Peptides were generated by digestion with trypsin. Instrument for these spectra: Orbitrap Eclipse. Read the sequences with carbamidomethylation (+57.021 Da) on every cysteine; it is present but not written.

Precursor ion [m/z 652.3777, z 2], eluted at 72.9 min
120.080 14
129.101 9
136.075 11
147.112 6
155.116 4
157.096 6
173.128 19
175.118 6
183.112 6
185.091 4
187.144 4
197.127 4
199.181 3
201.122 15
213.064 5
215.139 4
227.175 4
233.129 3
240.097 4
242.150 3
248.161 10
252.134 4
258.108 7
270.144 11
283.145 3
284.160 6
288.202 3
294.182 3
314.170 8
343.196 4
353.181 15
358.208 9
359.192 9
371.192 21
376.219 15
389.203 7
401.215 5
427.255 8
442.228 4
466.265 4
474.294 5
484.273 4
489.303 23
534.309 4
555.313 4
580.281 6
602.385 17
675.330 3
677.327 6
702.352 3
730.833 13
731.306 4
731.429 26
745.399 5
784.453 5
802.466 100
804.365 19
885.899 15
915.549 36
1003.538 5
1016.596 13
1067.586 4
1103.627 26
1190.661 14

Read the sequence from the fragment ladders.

Precursor: m/z 652.3777; charge: 2+; neutral mass: 1302.741 Da.

The y ions, taken from the C-terminus, build up from water plus a proton (19.018):
y1 147.112: +128.094 = K
y2 248.161: +101.049 = T
y3 376.219: +128.058 = Q
y4 489.303: +113.084 = L/I
y5 602.385: +113.082 = L/I
y6 731.429: +129.044 = E
y7 802.466: +71.037 = A
y8 915.549: +113.083 = L/I
y9 1016.596: +101.047 = T
y10 1103.627: +87.031 = S
y11 1190.661: +87.034 = S
Delta mass, final y ion to intact peptide (MH+): 113.09 = L/I

The b-ion series, read from the N-terminus, with a start of 1.007 (one proton):
b2 201.122: +200.115 = a gap, perhaps L/I + S, or T + V
b4 389.203: +188.081 = a gap, perhaps G + M, or S + T

The spectrum is assigned to LSSTIAEIIQTK, calculated mass 1302.739 Da. Caveat: nothing in these steps tells L from I.

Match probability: 99%
Peak annotations: 802.466 is y7; 915.549 is y8; 731.429 is y6; 1103.627 is y10; 489.303 is y4; 371.192 is b4-H2O; 173.128 is a2; 602.385 is y5; 201.122 is b2; 376.219 is y3; 1190.661 is y11; 1016.596 is y9; 270.144 is b3-H2O; 248.161 is y2; 359.192 is y3-NH3; 129.101 is y1-H2O; 358.208 is y3-H2O; 314.170 is int(IAE); 427.255 is int(IAEI); 389.203 is b4; 183.112 is b2-H2O; 147.112 is y1; 784.453 is y7-H2O; 197.127 is int(TI-H2O); 343.196 is int(IQT); 215.139 is int(TI); 484.273 is b5-H2O; 227.175 is int(II); 187.144 is int(TI-CO); 555.313 is b6-H2O; 199.181 is int(II-CO); 242.150 is int(IQ)